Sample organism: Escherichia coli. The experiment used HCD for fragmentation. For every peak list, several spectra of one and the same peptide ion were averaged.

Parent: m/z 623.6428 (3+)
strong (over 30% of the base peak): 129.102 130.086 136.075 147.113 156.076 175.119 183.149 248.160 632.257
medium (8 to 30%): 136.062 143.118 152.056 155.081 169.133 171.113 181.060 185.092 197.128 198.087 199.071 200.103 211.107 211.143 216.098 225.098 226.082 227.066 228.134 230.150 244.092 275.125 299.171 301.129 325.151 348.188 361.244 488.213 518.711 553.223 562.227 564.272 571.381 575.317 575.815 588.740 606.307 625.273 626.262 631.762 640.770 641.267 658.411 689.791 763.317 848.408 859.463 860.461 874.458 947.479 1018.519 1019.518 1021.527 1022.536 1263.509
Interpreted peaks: 147.113 y1 +K; 248.160 y2 +T; 361.244 y3 +L; 571.381 y5 +PI; 658.411 y6 +S; 244.092 b2 +QD; 129.102 y1-H2O; 130.086 y1-NH3; 230.150 y2-H2O; 226.082 b2-H2O; 227.066 b2-NH3; 325.151 b3-H2O; 488.213 b4-H2O; 625.273 b5-H2O; 626.262 b5-NH3; 763.317 b6-NH3; 518.711 b9-NH3++; 562.227 b10-NH3++; 640.770 b12-H2O++; 689.791 b13-NH3++; 216.098 a2; 136.075 Y immonium
Proposed sequence: QDVYHHSGESASPILTK
Conf.: probable
Close rivals: -
Mods: none
Matched intensity: 45%
Order not fixed by the main ion series: Q1-D2, V3-A11, P13-I14